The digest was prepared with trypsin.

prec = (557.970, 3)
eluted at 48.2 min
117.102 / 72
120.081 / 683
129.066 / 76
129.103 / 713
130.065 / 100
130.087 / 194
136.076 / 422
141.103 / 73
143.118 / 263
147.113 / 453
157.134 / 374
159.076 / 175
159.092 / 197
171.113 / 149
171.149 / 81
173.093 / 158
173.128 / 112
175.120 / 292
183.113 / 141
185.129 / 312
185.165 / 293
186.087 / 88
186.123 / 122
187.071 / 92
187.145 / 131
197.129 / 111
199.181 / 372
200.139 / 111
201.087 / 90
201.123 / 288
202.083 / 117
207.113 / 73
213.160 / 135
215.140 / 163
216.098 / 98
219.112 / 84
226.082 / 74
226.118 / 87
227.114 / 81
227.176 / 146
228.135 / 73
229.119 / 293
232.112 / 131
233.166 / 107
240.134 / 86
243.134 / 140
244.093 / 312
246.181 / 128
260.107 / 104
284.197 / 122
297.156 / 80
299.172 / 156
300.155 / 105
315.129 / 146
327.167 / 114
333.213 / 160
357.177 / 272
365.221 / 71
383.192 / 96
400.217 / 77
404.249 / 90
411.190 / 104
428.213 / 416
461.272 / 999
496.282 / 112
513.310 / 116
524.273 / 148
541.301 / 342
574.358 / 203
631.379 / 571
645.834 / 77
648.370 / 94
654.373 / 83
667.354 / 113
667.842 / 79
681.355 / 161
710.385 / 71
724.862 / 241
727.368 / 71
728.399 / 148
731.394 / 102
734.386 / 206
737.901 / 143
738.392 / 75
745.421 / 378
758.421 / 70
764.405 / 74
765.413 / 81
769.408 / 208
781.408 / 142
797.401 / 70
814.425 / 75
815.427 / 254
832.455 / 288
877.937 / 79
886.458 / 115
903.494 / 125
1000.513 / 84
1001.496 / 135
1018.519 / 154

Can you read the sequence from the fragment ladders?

Precursor m/z 557.970 at 3+ works out to 1670.888 Da neutral mass.

y series | from C-terminus | start H2O + H+ (19.018):
y1 147.113: +128.095 = K
y2 246.181: +99.068 = V
y3 333.213: +87.032 = S
y4 404.249: +71.036 = A
y5 461.272: +57.023 = G
y6 574.358: +113.086 = L/I
y7 631.379: +57.021 = G
y8 745.421: +114.042 = N
y9 832.455: +87.034 = S
y10 903.494: +71.039 = A
y11 1018.519: +115.025 = D
Final y -> MH+: 653.38 = a gap, left open

b series, N-terminal end first, starting from the mass of a proton (1.007):
b2 185.129: +184.122 = maybe A + L/I; order not shown
b3 299.172: +114.043 = N
b4 428.213: +129.041 = E
b5 541.301: +113.088 = L/I
b7 769.408: +228.107 = maybe D + L/I, or E + V, or M + P; order not shown

Joining the ladders at b 541.301 and y 1018.519: 113.08 = L/I

Reading, N- to C-terminus: [184.122]NELLDASNGLGASVK (unresolved stretches are given as masses). Each L may be isoleucine.

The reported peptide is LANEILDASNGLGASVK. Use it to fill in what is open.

Gap 184.122 -> LA (184.121)
The whole peptide comes to 1670.884 Da, against 1670.888 measured.

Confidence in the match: confident
Annotated peaks: y1 = 147.113, y2 = 246.181, y3 = 333.213, y4 = 404.249, y5 = 461.272, y6 = 574.358, y7 = 631.379, y8 = 745.421, y9 = 832.455, y10 = 903.494, y11 = 1018.519, b2 = 185.129, b3 = 299.172, b4 = 428.213, b5 = 541.301, b7 = 769.408, y1-18 = 129.103, y1-17 = 130.087, y8-17 = 728.399, y9-17 = 815.427, y10-17 = 886.458, y11-18 = 1000.513, y11-17 = 1001.496, b4-17 = 411.190, b5-17 = 524.273, a2 = 157.134, a4 = 400.217, int(GAS) = 216.098, int(GLG) = 228.135, int(LDA) = 300.155, int(ANE) = 315.129, int(NEI) = 357.177